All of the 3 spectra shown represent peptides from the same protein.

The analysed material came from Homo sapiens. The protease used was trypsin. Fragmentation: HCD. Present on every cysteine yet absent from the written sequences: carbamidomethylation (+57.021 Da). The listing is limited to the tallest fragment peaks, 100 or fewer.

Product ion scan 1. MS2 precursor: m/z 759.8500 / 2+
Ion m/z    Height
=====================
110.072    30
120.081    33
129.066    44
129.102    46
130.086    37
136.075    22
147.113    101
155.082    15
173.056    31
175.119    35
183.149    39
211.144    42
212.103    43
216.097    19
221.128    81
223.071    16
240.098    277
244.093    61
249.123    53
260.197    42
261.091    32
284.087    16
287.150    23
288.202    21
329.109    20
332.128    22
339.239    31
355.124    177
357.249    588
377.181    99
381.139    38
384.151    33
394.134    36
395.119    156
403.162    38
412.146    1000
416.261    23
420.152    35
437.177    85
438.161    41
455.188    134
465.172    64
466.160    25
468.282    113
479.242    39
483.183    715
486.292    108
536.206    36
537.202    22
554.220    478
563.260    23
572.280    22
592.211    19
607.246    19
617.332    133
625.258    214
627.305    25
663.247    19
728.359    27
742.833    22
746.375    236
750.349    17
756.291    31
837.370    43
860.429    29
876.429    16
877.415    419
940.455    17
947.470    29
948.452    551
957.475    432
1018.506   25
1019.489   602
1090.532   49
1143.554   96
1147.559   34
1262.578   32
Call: QQDGAAAMEMQ[Deamidated]PLK - secure, 99%
Fragment annotation: 129.066: GA internal | 129.102: y1-H2O | 130.086: y1-NH3 | 147.113: y1 | 173.056: DG internal | 183.149: PL-CO internal | 211.144: PL internal | 216.097: QD-CO internal | 240.098: b2-NH3 | 244.093: QD internal | 260.197: y2 | 261.091: ME internal | 332.128: AME internal | 339.239: y3-H2O | 355.124: b3-NH3 | 357.249: y3 | 403.162: AAME internal | 412.146: b4-NH3 | 468.282: y4-H2O | 483.183: b5-NH3 | 486.292: y4 | 554.220: b6-NH3 | 617.332: y5 | 625.258: b7-NH3 | 728.359: y6-H2O | 746.375: y6 | 756.291: b8-NH3 | 877.415: y7 | 948.452: y8 | 1019.489: y9 | 1090.532: y10 | 1147.559: y11 | 1262.578: y12
Probable co-eluting peptide: TFQWPNSQDIQR [z=2] - 175.119: y1 | 249.123: b2 | 377.181: b3 | 416.261: y3 | 563.260: b4 | 957.475: y8 | 1143.554: y9

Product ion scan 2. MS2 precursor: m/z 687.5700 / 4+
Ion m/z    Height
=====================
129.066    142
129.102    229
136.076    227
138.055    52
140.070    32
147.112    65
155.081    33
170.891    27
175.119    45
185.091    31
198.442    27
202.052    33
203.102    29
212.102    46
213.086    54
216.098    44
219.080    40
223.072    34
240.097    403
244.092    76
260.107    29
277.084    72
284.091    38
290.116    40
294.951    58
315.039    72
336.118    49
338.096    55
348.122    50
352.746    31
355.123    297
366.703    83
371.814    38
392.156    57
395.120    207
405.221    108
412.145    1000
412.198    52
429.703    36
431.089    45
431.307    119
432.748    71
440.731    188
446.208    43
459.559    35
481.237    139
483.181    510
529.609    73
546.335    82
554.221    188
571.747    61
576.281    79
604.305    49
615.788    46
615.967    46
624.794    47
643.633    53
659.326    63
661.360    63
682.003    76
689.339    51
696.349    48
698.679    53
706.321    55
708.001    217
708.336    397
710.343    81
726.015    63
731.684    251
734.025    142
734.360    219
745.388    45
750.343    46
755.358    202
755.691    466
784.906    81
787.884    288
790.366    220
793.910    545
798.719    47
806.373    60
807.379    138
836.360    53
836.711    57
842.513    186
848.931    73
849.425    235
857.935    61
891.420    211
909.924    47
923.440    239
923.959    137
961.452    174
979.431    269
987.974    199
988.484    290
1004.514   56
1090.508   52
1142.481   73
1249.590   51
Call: QQDGAAAMEMQPLKSAEGGDADDRKK - secure, 99%
Fragment annotation: 129.102: y1-H2O | 147.112: y1 | 240.097: b2-NH3 | 244.092: DGA internal | 355.123: b3-NH3 | 366.703: y6(2+) | 412.145: b4-NH3 | 431.307: y3 | 459.559: y13(3+) | 481.237: y9(2+) | 483.181: b5-NH3 | 529.609: y15(3+) | 546.335: y4 | 554.221: b6-NH3 | 615.788: y12-H2O(2+) | 615.967: y17(3+) | 624.794: y12(2+) | 661.360: y5 | 745.388: y14(2+) | 750.343: b14(2+) | 784.906: y15-H2O(2+) | 793.910: y15(2+) | 848.931: y16-H2O(2+) | 849.425: y16-NH3(2+) | 857.935: y16(2+) | 961.452: y9 | 987.974: y18(2+) | 988.484: y18(2+) iso1 | 1090.508: y10

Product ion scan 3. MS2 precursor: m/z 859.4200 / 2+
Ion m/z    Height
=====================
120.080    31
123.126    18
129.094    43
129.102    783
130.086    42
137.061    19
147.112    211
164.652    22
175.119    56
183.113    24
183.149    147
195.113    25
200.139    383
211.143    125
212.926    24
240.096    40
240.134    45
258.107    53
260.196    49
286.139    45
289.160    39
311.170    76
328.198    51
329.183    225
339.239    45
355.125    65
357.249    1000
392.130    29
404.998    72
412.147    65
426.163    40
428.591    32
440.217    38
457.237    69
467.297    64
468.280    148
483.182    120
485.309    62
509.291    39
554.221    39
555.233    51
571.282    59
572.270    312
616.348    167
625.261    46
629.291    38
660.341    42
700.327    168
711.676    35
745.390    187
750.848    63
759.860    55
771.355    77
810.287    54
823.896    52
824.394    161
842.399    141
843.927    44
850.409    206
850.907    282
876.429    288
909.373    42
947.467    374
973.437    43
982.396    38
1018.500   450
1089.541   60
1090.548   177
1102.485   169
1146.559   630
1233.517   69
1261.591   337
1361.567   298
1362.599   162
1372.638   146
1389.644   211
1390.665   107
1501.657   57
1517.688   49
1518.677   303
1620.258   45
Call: AKQ[Deamidated]QDGAAAMEMQPLK - secure, 98%
Fragment annotation: 129.102: y1-H2O | 130.086: y1-NH3 | 147.112: y1 | 183.113: b2-NH3 | 183.149: PL-CO internal | 200.139: b2 | 211.143: PL internal | 258.107: Q[Deamidated]Q internal | 260.196: y2 | 311.170: b3-H2O | 329.183: b3 | 339.239: y3-H2O | 357.249: y3 | 392.130: MEM internal | 440.217: b4-NH3 | 457.237: b4 | 467.297: y4-H2O | 468.280: y4-NH3 | 485.309: y4 | 555.233: b5-NH3 | 572.270: b5 | 616.348: y5 | 629.291: b6 | 700.327: b7 | 745.390: y6 | 750.848: y14-H2O(2+) | 759.860: y14(2+) | 771.355: b8 | 823.896: y15(2+) | 824.394: b9-H2O | 842.399: b9 | 850.409: parent-H2O(2+) | 850.907: parent-NH3(2+) | 876.429: y7 | 947.467: y8 | 973.437: b10 | 1018.500: y9 | 1089.541: y10 | 1102.485: b11 | 1146.559: y11 | 1233.517: b12 | 1261.591: y12 | 1361.567: b13 | 1372.638: y13-NH3 | 1389.644: y13 | 1501.657: y14-NH3 | 1518.677: y14

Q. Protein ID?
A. Plasma membrane calcium-transporting ATPase 2 (ATP2B2, Q01814).

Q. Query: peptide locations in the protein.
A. AKQQDGAAAMEMQPLK (348-363), QQDGAAAMEMQPLK (350-363), QQDGAAAMEMQPLKSAEGGDADDRKK (350-375).

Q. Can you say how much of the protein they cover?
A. 28 out of 1243 residues (2%).